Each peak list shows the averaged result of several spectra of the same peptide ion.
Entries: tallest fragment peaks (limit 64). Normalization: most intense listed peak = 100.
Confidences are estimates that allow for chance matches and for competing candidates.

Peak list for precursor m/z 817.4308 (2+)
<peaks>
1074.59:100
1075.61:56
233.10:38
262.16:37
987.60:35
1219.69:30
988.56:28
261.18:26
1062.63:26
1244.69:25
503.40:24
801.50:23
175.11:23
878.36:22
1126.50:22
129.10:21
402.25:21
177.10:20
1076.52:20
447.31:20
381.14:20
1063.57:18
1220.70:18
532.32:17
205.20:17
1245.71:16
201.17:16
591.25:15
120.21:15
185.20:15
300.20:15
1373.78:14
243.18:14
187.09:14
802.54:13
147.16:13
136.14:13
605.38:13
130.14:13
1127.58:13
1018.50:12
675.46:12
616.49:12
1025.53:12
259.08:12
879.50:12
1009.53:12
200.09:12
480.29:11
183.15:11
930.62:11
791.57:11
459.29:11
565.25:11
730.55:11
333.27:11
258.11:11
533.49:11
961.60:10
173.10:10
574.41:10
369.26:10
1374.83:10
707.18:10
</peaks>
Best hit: FLEGISGEANITVQR
ID confidence: 99%
Other contenders: none close
Formula: C71H116N20O24
Calculated monoisotopic mass: 1632.8471 Da
Peaks accounted for: y1 = 175.11, a2 = 233.10, b2-H2O = 243.18, b2 = 261.18, y3 = 402.25, b4 = 447.31, y4 = 503.40, a5 = 532.32, y5 = 616.49, y6 = 730.55, y7 = 801.50, y7 13C = 802.54, y8 = 930.62, y9 = 987.60, b10 = 1018.50, y10 = 1074.59, y10 13C = 1075.61, y12 = 1244.69, y12 13C = 1245.71, y13 = 1373.78, y13 13C = 1374.83

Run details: The biological material was derived from Zea mays. Method used for fragmentation: HCD. Fragment masses are of low resolution, good to about 0.5 m/z.